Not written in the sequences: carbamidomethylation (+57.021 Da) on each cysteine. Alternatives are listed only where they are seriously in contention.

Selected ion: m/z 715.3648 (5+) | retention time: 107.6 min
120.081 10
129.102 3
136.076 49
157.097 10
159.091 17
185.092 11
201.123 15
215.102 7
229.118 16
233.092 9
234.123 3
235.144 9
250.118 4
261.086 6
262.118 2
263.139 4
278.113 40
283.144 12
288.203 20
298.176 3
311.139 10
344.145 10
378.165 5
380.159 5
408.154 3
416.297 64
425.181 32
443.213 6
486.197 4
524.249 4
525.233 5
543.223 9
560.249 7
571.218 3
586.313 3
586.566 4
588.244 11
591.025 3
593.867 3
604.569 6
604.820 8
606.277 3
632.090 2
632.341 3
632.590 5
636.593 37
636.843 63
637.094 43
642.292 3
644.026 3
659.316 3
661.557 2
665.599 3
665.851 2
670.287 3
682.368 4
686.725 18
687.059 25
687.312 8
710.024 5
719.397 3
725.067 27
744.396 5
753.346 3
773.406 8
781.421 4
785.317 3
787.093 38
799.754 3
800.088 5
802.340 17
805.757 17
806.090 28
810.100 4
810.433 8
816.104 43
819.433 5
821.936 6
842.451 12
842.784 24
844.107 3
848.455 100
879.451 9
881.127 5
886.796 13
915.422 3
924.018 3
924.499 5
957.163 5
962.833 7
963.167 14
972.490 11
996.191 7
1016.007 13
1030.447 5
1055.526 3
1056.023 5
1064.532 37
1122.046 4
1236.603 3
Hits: {"YNFYVDLDPSWDCQTRINVLTTRLADLRK": 0.90}
Modified residues: only the fixed ones | Molecular formula: C159H246N44O48S | Precursor mass error: -0.2 ppm | Bonds covered: 13 of 28 | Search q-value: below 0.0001 | Species: Trichoplusia ni | Measured neutral mass: 3571.788 Da | Order not shown by the fragments: Y1-N2, C13-V19, L20-D26, L27-K29
Ion assignments:
* 848.46 = y21^3
* 416.30 = y3
* 136.08 = imm(Y)
* 816.10 = y20^3
* 278.11 = b2
* 787.09 = y19^3
* 425.18 = b3
* 725.07 = y18^3
* 687.06 = y17^3 isotope
* 686.73 = y17^3
* 159.09 = imm(W)
* 802.34 = b6
* 229.12 = int DL
* 201.12 = int DL-CO
* 963.17 = y24^3 isotope
* 886.80 = y22^3
* 283.14 = int FY-CO
* 185.09 = int PS
* 588.24 = b4
* 311.14 = int FY
* 344.15 = int DLD
* 120.08 = imm(F)
* 157.10 = int PS-CO
* 235.14 = int YV-CO
* 687.31 = b5
* 560.25 = a4
* 962.83 = y24^3
* 215.10 = int VD
* 261.09 = b2-NH3
* 443.21 = int VDLD
* 924.50 = y23^3
* 378.17 = int YVD
* 525.23 = int FYVD
* 1030.45 = b8
* 524.25 = int NFYV
* 263.14 = int YV
* 250.12 = a2
* 486.20 = int DPSW
* 571.22 = b4-NH3
* 659.32 = a5
* 129.10 = y1-H2O
* 785.32 = b6-NH3
* 670.29 = b5-NH3
* 593.87 = y10^2
* 234.12 = int NF-CO
* 408.15 = b3-NH3
* 915.42 = b7
* 262.12 = int NF

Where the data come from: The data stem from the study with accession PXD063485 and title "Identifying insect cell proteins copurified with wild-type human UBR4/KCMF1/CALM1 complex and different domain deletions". Organism: Trichoplusia ni. Recorded for this sample: strain: High Five cells; material: purified recombinant human UBR4/KCMF1/CALM1 complex with copurified insect proteins; extract: HisTrap affinity and size-exclusion purification. The proteins underwent trypsin digestion. Fragment spectra were generated by HCD and measured on Orbitrap Exploris 480.